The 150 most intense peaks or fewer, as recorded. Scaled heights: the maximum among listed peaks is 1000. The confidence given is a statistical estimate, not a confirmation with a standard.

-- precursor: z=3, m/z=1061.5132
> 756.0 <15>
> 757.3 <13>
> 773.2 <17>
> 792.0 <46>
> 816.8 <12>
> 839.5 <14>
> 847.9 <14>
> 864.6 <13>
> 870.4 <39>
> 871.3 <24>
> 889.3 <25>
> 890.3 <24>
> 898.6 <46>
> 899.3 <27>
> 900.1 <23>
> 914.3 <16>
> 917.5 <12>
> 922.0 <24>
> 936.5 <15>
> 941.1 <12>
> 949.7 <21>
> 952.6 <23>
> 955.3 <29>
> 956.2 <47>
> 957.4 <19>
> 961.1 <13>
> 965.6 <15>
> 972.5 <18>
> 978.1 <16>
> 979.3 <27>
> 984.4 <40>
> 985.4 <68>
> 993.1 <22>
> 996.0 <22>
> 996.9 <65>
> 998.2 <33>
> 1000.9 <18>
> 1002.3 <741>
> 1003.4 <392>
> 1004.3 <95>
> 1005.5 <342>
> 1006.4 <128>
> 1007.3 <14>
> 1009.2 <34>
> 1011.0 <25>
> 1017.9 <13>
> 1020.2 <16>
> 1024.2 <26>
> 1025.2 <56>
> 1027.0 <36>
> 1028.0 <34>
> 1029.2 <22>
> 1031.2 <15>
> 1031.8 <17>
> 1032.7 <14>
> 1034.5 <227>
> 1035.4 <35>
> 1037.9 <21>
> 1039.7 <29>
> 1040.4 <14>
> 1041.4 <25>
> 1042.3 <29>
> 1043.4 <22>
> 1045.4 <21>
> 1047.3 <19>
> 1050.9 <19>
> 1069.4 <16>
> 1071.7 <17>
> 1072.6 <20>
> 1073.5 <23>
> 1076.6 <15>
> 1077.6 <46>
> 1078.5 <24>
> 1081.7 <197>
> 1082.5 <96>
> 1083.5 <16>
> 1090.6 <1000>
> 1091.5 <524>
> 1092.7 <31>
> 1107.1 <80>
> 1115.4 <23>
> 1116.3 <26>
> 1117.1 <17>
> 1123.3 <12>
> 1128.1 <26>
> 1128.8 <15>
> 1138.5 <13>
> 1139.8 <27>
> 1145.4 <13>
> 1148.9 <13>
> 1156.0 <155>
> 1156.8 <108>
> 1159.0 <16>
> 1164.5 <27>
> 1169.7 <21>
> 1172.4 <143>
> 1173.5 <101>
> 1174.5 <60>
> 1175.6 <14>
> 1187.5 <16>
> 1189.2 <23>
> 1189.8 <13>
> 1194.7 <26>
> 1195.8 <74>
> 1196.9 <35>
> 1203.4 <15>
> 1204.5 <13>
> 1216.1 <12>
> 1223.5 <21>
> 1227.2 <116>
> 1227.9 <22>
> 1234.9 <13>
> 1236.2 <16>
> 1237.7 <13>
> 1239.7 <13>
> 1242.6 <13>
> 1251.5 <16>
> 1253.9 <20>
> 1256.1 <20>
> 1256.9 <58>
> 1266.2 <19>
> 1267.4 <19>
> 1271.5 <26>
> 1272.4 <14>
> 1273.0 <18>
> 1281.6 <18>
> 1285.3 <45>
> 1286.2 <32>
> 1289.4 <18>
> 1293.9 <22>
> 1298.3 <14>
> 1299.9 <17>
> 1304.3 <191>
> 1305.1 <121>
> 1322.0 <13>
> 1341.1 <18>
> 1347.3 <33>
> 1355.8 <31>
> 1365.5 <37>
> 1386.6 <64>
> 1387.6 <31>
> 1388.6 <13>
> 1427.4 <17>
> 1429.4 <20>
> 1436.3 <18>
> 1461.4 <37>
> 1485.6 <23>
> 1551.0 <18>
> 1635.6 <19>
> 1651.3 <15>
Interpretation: TPIPWLSSGEHVDYNVDVGIPLDGETEEL as its M+1 isotope
Confidence in the match: 0.90
Could also be: none close
Modified residues: none
Theoretical neutral mass: 3180.5139 Da
Explained intensity: 43%
Measured neutral mass: 3181.518 Da (M+1 peak)
Interpreted peaks: 1002.3: y9+ | 1115.4: y10+ | 1172.4: y11+ | 1271.5: y12+ | 1386.6: y13+ | 1485.6: y14+ | 1304.3: b12+ | 1005.5: b18++ | 1090.6: b20++ | 1081.7: b20-H2O++ | 1003.4: y9+ 13C | 1173.5: y11+ 13C | 1272.4: y12+ 13C | 1305.1: b12+ 13C | 1387.6: y13+ 13C

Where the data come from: Digestion was done with trypsin. The spectra were recorded with CID fragmentation. Fragment m/z values are accurate only to about 0.5.